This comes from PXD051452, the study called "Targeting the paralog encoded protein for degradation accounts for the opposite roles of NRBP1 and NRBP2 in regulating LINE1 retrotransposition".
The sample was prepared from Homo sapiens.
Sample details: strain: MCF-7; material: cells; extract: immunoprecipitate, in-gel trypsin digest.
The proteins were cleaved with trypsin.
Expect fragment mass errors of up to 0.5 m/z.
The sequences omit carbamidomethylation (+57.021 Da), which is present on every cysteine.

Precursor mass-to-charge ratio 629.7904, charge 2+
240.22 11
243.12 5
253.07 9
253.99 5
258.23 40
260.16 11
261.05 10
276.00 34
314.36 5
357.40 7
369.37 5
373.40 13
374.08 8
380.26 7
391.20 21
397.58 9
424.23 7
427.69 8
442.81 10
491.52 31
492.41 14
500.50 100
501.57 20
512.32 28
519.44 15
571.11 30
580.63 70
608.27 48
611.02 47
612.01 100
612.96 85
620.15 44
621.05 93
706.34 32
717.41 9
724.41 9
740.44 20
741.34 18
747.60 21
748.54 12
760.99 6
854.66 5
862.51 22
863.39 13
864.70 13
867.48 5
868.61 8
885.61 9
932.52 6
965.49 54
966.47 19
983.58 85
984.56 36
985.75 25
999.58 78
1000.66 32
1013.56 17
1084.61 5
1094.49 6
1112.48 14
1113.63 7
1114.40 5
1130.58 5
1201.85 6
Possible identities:
1. VCHDVEKDEK [99%]
PTMs: only the fixed ones
Chemical formula: C51H83N15O20S
Monoisotopic mass: 1257.5660 Da
Precursor error: +0.2 ppm
Share of listed intensity explained: 52%
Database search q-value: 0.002
Organism: Homo sapiens
Measured neutral mass: 1257.566 Da
Specificity: one end was not made by the enzyme
Peak annotations: [(276.00, "y2"), (391.20, "y3"), (519.44, "y4"), (747.60, "y6"), (862.51, "y7"), (999.58, "y8"), (500.50, "y8++"), (580.63, "y9++"), (260.16, "b2"), (512.32, "b4"), (740.44, "b6"), (868.61, "b7"), (983.58, "b8"), (1112.48, "b9"), (373.40, "y3-H2O"), (380.26, "b3-NH3"), (965.49, "b8-H2O"), (1094.49, "b9-H2O"), (369.37, "a3"), (1084.61, "a9"), (621.05, "prec-H2O++"), (748.54, "y6 13C"), (863.39, "y7 13C"), (984.56, "b8 13C"), (1000.66, "y8 13C"), (1113.63, "b9 13C")]